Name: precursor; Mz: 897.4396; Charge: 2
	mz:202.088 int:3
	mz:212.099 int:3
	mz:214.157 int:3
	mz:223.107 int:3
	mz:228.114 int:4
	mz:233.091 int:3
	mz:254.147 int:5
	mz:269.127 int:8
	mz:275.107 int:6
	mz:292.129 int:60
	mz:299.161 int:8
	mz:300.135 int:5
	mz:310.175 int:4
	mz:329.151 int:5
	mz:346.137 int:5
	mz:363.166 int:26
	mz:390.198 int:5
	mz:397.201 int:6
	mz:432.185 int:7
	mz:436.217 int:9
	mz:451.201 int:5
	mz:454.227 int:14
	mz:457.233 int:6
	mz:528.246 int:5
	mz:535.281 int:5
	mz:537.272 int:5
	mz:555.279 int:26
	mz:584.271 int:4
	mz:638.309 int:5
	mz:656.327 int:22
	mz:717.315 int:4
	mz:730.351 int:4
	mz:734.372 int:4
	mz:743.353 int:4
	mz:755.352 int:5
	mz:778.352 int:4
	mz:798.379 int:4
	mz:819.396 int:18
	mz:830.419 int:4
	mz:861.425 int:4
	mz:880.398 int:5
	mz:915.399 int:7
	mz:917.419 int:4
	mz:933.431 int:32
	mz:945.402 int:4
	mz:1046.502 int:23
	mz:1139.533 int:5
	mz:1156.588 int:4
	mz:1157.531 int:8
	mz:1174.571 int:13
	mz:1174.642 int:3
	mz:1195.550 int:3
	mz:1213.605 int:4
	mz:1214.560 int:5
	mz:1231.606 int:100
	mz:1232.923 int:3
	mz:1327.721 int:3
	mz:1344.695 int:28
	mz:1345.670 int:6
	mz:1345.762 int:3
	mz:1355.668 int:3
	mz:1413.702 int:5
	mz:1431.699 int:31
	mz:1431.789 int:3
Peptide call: YQASLGQLNYTTGSYK (99%)
PTMs: none
Theoretical neutral mass: 1792.8632 Da
Cleavages seen: 13 of 15
Source protein: Alpha-galactosidase (LOC110529695, A0A060X3E5)
Position in protein: 353-368
Labelled peaks: b2-NH3 (275.11), b2 (292.13), y2 (310.18), b3-NH3 (346.14), b3 (363.17), y3 (397.20), b4-H2O (432.19), y4-H2O (436.22), y4 (454.23), y5-H2O (537.27), y5 (555.28), y6-H2O (638.31), y6 (656.33), b7-H2O (730.35), y14-NH3^2 (743.35), y7 (819.40), y8 (933.43), y9 (1046.50), y10-NH3 (1157.53), y10 (1174.57), y11-H2O (1213.61), y11-NH3 (1214.56), y11 (1231.61), y12 (1344.70), y13-H2O (1413.70), y13 (1431.70)

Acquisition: The origin of the sample is Oncorhynchus mykiss. The sample: material: posterior intestinal mucosa; treatment: Yersinia ruckeri biotype 1 (CSF007-82) bath exposure; time: 3 days post exposure; extract: FASP tryptic digest. Proteolysis: trypsin. These spectra were measured on TripleTOF 5600.